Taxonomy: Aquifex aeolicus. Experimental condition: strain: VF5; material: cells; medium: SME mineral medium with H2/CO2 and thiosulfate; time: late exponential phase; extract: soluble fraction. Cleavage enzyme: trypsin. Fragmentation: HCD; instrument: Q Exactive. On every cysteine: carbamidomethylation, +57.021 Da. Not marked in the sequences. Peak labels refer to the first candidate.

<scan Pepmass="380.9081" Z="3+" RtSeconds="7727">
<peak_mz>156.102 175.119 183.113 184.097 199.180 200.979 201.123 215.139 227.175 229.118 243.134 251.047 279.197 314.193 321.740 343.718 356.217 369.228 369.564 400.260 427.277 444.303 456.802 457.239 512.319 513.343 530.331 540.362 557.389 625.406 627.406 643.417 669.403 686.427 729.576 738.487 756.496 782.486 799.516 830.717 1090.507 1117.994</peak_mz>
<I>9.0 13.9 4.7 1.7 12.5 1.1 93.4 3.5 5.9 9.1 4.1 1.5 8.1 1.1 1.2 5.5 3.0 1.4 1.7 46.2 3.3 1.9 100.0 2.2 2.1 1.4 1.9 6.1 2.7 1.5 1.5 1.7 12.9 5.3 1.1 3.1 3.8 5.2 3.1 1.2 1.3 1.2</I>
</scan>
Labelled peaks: y1 (175.119); internal II-CO (199.180); a2 (201.123); internal LE-CO (215.139); internal II (227.175); b2 (229.118); internal LE (243.134); y4²⁺ (279.197); y2-NH3 (314.193); y5²⁺ (343.718); internal ILE (356.217); y6²⁺ (400.260); y3-NH3 (427.277); y3 (444.303); y7²⁺ (456.802); internal ELLR (512.319); y8²⁺ (513.343); y4-NH3 (540.362); y4 (557.389); y5-NH3 (669.403); y5 (686.427); y6-NH3 (782.486); y6 (799.516)
Top candidate: DIILELLRR (confidence 99%)
Calculated monoisotopic mass: 1139.7026 Da
Bonds covered: 7 of 8
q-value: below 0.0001
From protein: Aconitate hydratase A (aco, O67656)
Protein's organism: Aquifex aeolicus
Residues the ladder does not order: L7-R8